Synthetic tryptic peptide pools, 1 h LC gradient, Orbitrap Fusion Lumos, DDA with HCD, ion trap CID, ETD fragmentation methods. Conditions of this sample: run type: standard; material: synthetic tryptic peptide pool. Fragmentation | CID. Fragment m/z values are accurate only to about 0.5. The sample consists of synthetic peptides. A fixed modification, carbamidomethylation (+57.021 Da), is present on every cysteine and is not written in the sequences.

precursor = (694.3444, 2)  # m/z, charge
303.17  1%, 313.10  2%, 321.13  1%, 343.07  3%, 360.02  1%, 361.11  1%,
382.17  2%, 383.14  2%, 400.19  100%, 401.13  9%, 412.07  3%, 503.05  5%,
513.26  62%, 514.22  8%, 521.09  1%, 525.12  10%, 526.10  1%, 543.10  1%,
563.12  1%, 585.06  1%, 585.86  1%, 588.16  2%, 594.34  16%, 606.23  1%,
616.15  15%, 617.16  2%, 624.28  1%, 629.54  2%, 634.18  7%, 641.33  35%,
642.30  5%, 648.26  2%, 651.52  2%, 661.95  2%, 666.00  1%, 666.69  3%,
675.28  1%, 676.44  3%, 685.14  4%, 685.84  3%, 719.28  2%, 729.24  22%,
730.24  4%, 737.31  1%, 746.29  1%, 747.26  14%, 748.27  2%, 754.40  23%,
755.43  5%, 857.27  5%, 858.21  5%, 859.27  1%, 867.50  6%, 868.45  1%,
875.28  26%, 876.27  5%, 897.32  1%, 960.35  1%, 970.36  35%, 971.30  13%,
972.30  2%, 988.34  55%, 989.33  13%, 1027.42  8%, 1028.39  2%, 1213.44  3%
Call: EACCLLQLPQR
ID confidence: confident
PTMs: only the fixed ones
Theoretical neutral mass: 1386.6748 Da
Bonds covered: 9 of 10
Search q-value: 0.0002
Observed mass: 1386.674 Da
Stretches of unproven order: E1-A2
Marked peaks:
y3: 400.19
y4: 513.26
b8: 988.34
b8-18: 970.36
y5: 641.33
b7: 875.28
y6: 754.40
b6-18: 729.24
y9^2+: 594.34
b5-18: 616.15
b6: 747.26
b8 isotope: 989.33
b8-18 isotope: 971.30
y3 isotope: 401.13
y8: 1027.42
b5: 634.18
y7: 867.50
b7-18: 857.27
y5 isotope: 642.30
b7 isotope: 876.27
y6 isotope: 755.43
b4-18: 503.05
b10: 1213.44
b3-18: 343.07
b6 isotope: 748.27
y3-17: 383.14
y8 isotope: 1028.39
y7 isotope: 868.45
y2: 303.17